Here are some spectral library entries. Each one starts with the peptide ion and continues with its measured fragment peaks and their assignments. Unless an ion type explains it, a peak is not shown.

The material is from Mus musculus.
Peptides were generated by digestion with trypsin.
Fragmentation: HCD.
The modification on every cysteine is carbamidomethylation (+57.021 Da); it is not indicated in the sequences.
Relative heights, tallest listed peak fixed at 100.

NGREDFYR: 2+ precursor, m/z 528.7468
102.0554  7 = Imm-E; 112.0873  17 = Imm-R-NH3; 120.0811  27 = Imm-F; 136.0758  52 = Imm-Y; 158.0927  23 = y1-NH3; 172.0716  7 = b2; 175.1189  100 = y1; 321.1555  13 = y2-NH3
338.1817  17 = y2; 434.6998  5 = y6-NH3++; 485.2506  69 = y3; 520.2334  77 = parent-NH3++; 555.2185  7 = b5-NH3; 572.2422  72 = b5; 600.2808  21 = y4; 702.2857  6 = b6-NH3
711.3093  5 = y5-H2O; 719.3107  32 = b6; 729.3193  28 = y5; 854.3794  18 = a7; 882.3695  22 = b7; 925.4149  7 = y7-NH3
How sure: 99%

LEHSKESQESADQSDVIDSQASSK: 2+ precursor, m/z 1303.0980
110.0716  21 = Imm-H; 129.1021  8 = y1-H2O; 225.0981  12 = internal HS; 234.1443  11 = y2; 321.1764  21 = y3; 335.1819  6 = internal HSK-H2O; 353.1916  8 = internal HSK; 362.1823  8 = b3-H2O
380.1920  34 = b3; 392.2137  32 = y4; 402.1623  8 = internal SADQ; 467.2243  20 = b4; 520.2723  11 = y5; 595.3198  22 = b5; 607.3040  100 = y6; 706.3519  23 = b6-H2O
722.3309  50 = y7; 724.3622  18 = b6; 811.3955  9 = b7; 835.4147  34 = y8; 836.4318  11 = y8 M+1; 921.4416  6 = b8-H2O; 934.4845  28 = y9; 939.4490  11 = b8
942.4354  5 = b17++; 1031.5038  8 = y10-H2O; 1040.4897  9 = a9; 1049.5123  13 = y10; 1068.4941  24 = b9; 1107.4985  5 = b20++; 1113.5078  9 = y21++; 1136.5419  16 = y11
1143.0115  6 = b21++; 1155.5255  7 = b10; 1173.0289  6 = y22-H2O++; 1173.5317  9 = y22-H2O++ M+1; 1182.0312  23 = y22++; 1226.5630  11 = b11; 1247.5726  12 = y12-NH3; 1264.6006  27 = y12
1294.0916  25 = parent-H2O++; 1294.5917  54 = parent-NH3++; 1341.5900  28 = b12; 1379.6277  13 = y13; 1450.6664  7 = y14; 1469.6526  8 = b13; 1537.7040  15 = y15; 1666.7355  8 = y16
1671.7163  11 = b15; 1770.7777  9 = b16; 1881.8269  9 = y18; 1883.8597  10 = b17; 1998.9019  10 = b18
How sure: 99%

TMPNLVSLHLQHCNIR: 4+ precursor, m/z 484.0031
101.0714  18 = Imm-Q; 104.0534  8 = Imm-M; 110.0717  44 = Imm-H; 158.0934  3 = y1-NH3; 175.1191  11 = y1; 184.1080  11 = internal PN-CO; 185.1647  7 = internal LV-CO; 200.1395  22 = internal NL-CO
205.1005  100 = a2; 212.1029  74 = internal PN; 213.1600  3 = internal LV; 223.1553  7 = internal LH-CO; 228.1344  10 = internal NL; 233.0957  17 = b2; 251.1505  11 = internal LH; 320.1715  3 = internal SLH-H2O
325.1869  21 = internal PNL; 327.2018  3 = internal NLV; 338.1820  14 = internal SLH; 350.1713  8 = y5++; 359.8493  8 = y8+++; 379.2094  3 = internal HLQ; 402.2470  9 = y3; 405.6895  3 = y6-NH3++
437.2509  4 = internal VSLH; 451.2664  4 = internal SLHL; 470.7431  4 = y7++; 471.2433  4 = y7++ M+1; 539.2720  46 = y8++; 562.2745  22 = y4; 567.6368  4 = y14+++; 595.8150  10 = y9++
639.3297  55 = y10++; 688.8643  40 = y11++; 699.3354  29 = y5; 745.4077  26 = y12++; 745.9063  28 = y12++ M+1; 793.9163  9 = y13-NH3++; 802.4271  22 = y13++; 802.9314  24 = y13++ M+1
810.3726  3 = y6-NH3; 827.3940  40 = y6; 940.4780  22 = y7; 1077.5358  14 = y8; 1277.6527  3 = y10
How sure: 99%

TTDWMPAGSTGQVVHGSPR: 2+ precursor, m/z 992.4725
159.0917  23 = Imm-W; 175.1193  4 = y1; 185.0922  4 = b2-H2O; 203.1027  5 = b2; 272.1716  8 = y2; 274.1185  9 = internal DW-CO; 290.1318  5 = a3; 300.1192  14 = b3-H2O
302.1134  13 = internal DW; 318.1292  43 = b3; 359.2031  5 = y3; 403.1607  4 = internal TDW; 416.2251  21 = y4; 476.2139  31 = a4; 486.1979  4 = b4-H2O; 504.2092  29 = b4
553.2839  25 = y5; 591.3041  4 = y12++; 607.2550  3 = a5; 617.2401  6 = b5-H2O; 626.8237  4 = y13++; 635.2507  9 = b5; 652.3508  13 = y6; 666.3442  7 = y14-H2O++
675.3495  40 = y14++; 740.8707  6 = y15++; 741.3714  6 = y15++ M+1; 751.4214  5 = y7; 936.5007  12 = y9; 1037.5491  7 = y10; 1124.5812  6 = y11; 1181.5995  14 = y12
1252.6407  9 = y13; 1331.6796  5 = y14-H2O; 1332.6724  5 = y14-NH3; 1349.6924  100 = y14; 1480.7303  8 = y15
How sure: 99%

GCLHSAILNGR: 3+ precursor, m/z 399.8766
110.0716  47 = Imm-H; 112.0872  5 = Imm-R-NH3; 157.1335  9 = internal AI-CO; 158.0924  12 = y1-NH3; 159.0763  5 = internal SA; 175.1189  30 = y1; 185.1286  5 = internal AI; 190.0644  4 = a2
215.1134  6 = y2-NH3; 218.0594  10 = b2; 223.1551  10 = internal LH-CO; 225.0979  9 = internal HS; 228.1343  4 = internal LN; 232.1403  22 = y2; 251.1500  27 = internal LH; 303.1469  5 = a3
329.1562  20 = y3-NH3; 338.1818  5 = internal LHS; 346.1830  100 = y3; 409.2193  4 = internal LHSA; 425.2378  7 = y8-H2O++; 434.2431  10 = y8++; 440.2073  5 = a4; 442.2390  7 = y4-NH3
459.2669  94 = y4; 468.2020  9 = b4; 555.2337  8 = b5; 572.3510  13 = y5; 598.2767  10 = a6; 608.2603  22 = b6-H2O; 626.2712  35 = b6; 643.3892  10 = y6
711.3594  6 = a7; 721.3437  5 = b7-H2O; 730.4200  24 = y7; 739.3549  17 = b7
How sure: 99%

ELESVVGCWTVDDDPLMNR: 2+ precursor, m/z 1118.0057
102.0554  7 = a1; 129.1024  3 = internal VG-CO; 157.0968  3 = internal VG; 159.0915  3 = Imm-W; 175.1187  14 = y1; 187.1073  3 = internal SV; 199.0711  11 = internal ES-H2O; 211.1435  3 = internal PL
215.1389  14 = a2; 217.0814  7 = internal ES; 225.1233  13 = b2-H2O; 243.1335  23 = b2; 268.1648  3 = internal SVV-H2O; 286.1758  3 = internal SVV; 289.1612  13 = y2; 354.1646  10 = b3-H2O
372.1752  9 = b3; 420.2019  7 = y3; 429.2326  3 = internal LESV; 441.1968  27 = b4-H2O; 459.2084  7 = b4; 530.2816  4 = a5; 540.2656  24 = b5-H2O; 558.2766  3 = b5
613.3105  3 = y5-NH3; 630.3382  100 = y5; 639.3341  3 = b6-H2O; 657.3426  6 = b6; 745.3644  18 = y6; 860.3862  13 = y7; 975.4149  22 = y8; 1074.4824  14 = y9
1175.5325  18 = y10; 1361.6135  14 = y11; 1521.6427  7 = y12; 1578.6617  24 = y13; 1677.7284  11 = y14
How sure: 99%